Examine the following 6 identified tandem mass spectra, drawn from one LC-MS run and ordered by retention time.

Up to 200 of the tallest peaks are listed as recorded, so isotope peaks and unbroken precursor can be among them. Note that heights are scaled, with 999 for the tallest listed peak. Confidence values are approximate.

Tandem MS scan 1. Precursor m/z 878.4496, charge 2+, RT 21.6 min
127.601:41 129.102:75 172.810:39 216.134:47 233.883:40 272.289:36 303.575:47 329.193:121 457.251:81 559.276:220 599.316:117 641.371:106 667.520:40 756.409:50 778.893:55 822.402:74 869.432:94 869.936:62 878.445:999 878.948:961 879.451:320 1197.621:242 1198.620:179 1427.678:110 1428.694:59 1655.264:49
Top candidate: ISKDDPSEKDALQPGR, probability 90%
Intensity explained: 87% | Precursor neutral mass: 1754.885 Da
Annotation: 216.134 internal SK | 329.193 y_3 | 457.251 y_4 | 559.276 b_5 | 599.316 y_11^2 | 641.371 y_6 | 756.409 y_7 | 869.432 parent-H2O^2 | 869.936 parent-H2O^2 isotope | 878.445 parent^2 | 878.948 parent^2 isotope | 879.451 parent^2 2nd isotope | 1197.621 y_11 | 1198.620 y_11 isotope | 1427.678 b_13

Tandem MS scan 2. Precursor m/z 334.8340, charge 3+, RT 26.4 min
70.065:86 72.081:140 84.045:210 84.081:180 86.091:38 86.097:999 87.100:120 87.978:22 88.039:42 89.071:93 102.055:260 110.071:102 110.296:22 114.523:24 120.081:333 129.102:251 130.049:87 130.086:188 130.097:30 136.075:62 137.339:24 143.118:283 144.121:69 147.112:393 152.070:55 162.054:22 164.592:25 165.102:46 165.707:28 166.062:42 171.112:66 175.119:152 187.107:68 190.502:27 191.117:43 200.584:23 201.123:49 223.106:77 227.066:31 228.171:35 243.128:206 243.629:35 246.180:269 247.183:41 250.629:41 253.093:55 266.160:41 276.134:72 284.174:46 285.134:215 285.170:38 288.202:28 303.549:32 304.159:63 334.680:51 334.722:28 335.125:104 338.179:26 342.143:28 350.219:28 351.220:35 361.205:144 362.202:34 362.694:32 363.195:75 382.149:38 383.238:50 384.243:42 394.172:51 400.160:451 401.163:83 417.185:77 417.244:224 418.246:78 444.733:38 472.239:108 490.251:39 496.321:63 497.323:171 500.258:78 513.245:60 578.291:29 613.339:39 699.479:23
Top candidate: FHDIEDVK, probability 99%
Intensity explained: 57% | From protein: inorganic diphosphatase (PPA2, A0A3Q1LXA8) | Precursor neutral mass: 1001.480 Da
Annotation: 72.081 Imm-V | 84.045 Imm-E-H2O | 84.081 Imm-K-NH3 | 86.097 Imm-L/I | 87.100 Imm-L/I isotope | 88.039 Imm-D | 102.055 Imm-E | 110.071 Imm-H | 120.081 Imm-F | 129.102 y_1-H2O | 130.086 y_1-NH3 | 147.112 y_1 | 200.584 b_3^2 | 228.171 y_2-H2O | 246.180 y_2 | 247.183 y_2 isotope | 253.093 internal HD | 285.134 b_2 | 361.205 y_3 | 382.149 b_3-H2O | 400.160 b_3 | 401.163 b_3 isotope | 472.239 y_4-H2O | 490.251 y_4 | 513.245 b_4

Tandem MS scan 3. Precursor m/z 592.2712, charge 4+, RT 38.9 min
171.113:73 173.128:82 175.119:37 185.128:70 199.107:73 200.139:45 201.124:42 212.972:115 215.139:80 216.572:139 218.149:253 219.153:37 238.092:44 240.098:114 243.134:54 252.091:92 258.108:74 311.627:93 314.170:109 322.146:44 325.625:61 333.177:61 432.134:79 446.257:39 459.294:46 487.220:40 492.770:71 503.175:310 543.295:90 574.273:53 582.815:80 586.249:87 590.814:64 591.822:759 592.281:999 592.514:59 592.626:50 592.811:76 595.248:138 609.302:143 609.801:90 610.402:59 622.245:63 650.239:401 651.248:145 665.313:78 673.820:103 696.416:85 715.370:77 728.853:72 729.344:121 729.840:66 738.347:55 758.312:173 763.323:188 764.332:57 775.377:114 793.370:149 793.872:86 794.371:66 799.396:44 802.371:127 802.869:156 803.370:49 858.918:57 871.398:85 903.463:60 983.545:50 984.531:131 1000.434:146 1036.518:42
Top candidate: HM(ox)M(ox)AFIEQEANEKAEEIDAK, probability 99%
Intensity explained: 46% | Precursor neutral mass: 2365.056 Da
Annotation: 200.139 y_2-H2O | 201.124 y_2-NH3 | 215.139 internal IE-CO | 216.572 b_3^2 | 218.149 y_2 | 219.153 y_2 isotope | 240.098 internal EQ-H2O | 243.134 internal IE | 252.091 b_4^2 | 258.108 internal EQ | 325.625 b_5^2 | 333.177 y_3 | 432.134 b_3 | 446.257 y_4 | 503.175 b_4 | 609.302 y_11^2 | 609.801 y_11^2 isotope | 622.245 a_5 | 650.239 b_5 | 665.313 y_12-NH3^2 | 673.820 y_12^2 | 728.853 y_13-H2O^2 | 729.344 y_13-NH3^2 | 729.840 y_13-NH3^2 isotope | 763.323 b_6 | 764.332 b_6 isotope | 775.377 y_7 | 793.370 y_14-H2O^2 | 793.872 y_14-H2O^2 isotope | 794.371 y_14-H2O^2 2nd isotope | 802.371 y_14^2 | 802.869 y_14^2 isotope | 803.370 y_14^2 2nd isotope | 858.918 y_15^2 | 903.463 y_8
Probably mixed in: AIEIYTDM(ox)GR [z=2] - 175.119 y_1 | 185.128 b_2 | 314.170 b_3 | 595.248 y_5 | 758.312 y_6 | 871.398 y_7 | 1000.434 y_8

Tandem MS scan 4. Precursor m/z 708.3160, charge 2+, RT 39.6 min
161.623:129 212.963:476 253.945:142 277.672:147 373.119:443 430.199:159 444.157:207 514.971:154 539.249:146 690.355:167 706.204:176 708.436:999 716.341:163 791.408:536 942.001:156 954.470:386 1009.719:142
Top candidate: ENM(ox)AYTVEC(pam)LR, probability 90%
Intensity explained: 37% | Precursor neutral mass: 1414.617 Da
Annotation: 373.119 b_3-H2O | 444.157 b_4-H2O | 690.355 y_5 | 791.408 y_6 | 954.470 y_7

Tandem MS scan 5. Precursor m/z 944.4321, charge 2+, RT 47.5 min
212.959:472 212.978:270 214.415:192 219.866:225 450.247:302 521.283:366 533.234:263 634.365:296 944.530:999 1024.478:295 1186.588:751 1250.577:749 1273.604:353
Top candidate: ASFSSASPEQM(ox)DLAFQR, probability 90%
Intensity explained: 61% | From protein: Kynurenine/alpha-aminoadipate aminotransferase, mitochondrial (AADAT, Q5E9N4) | Precursor neutral mass: 1886.850 Da
Annotation: 450.247 y_3 | 521.283 y_4 | 533.234 b_6-H2O | 634.365 y_5 | 1024.478 y_8 | 1186.588 y_10-CH4SO | 1250.577 y_10 | 1273.604 y_11-CH4SO

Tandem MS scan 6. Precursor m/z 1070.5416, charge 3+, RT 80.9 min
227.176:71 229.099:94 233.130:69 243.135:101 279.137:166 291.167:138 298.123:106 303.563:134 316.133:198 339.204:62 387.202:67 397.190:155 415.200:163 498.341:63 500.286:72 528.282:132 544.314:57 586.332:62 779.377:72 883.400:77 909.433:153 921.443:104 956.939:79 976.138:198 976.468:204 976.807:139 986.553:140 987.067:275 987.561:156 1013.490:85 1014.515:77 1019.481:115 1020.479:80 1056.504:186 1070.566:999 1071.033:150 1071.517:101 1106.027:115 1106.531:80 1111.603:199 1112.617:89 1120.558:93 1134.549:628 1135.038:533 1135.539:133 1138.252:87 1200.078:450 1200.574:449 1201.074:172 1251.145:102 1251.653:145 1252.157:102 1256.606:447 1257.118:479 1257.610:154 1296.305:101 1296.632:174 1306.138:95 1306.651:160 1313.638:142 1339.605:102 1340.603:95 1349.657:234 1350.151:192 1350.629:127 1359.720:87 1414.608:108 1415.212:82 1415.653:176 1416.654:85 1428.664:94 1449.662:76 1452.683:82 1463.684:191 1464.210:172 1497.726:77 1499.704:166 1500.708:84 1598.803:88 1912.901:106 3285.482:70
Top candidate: LGIPMSVLMGANIANEVADEKFC(pam)ETTIGSK, probability 90%
Intensity explained: 50% | From protein: Glycerol-3-phosphate dehydrogenase [NAD(+)], cytoplasmic (GPD1, Q5EA88) | Precursor neutral mass: 3208.603 Da
Annotation: 229.099 internal PM | 291.167 y_3 | 298.123 internal PMS-H2O | 316.133 internal PMS | 415.200 internal PMSV | 528.282 internal PMSVL | 909.433 y_8 | 921.443 y_16^2 | 956.939 y_17^2 | 976.138 y_27^3 | 976.468 y_27^3 isotope | 976.807 y_27^3 2nd isotope | 1013.490 y_18^2 | 1056.504 y_9 | 1106.027 y_20^2 | 1106.531 y_20^2 isotope | 1134.549 y_21^2 | 1200.078 y_22^2 | 1200.574 y_22^2 isotope | 1201.074 y_22^2 2nd isotope | 1256.606 y_23^2 | 1257.118 y_23^2 isotope | 1257.610 y_23^2 2nd isotope | 1306.138 y_24^2 | 1306.651 y_24^2 isotope | 1313.638 y_11 | 1349.657 y_25^2 | 1350.151 y_25^2 isotope | 1428.664 y_12 | 1463.684 y_27^2 | 1499.704 y_13 | 1500.708 y_13 isotope | 1912.901 y_17

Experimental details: Species of origin: Bos taurus. Sample details: strain: German Holstein; material: kidney cortex and medulla; medium: total mixed ration, 15% crude protein. The sample was digested using trypsin. Source instrument: Q Exactive HF.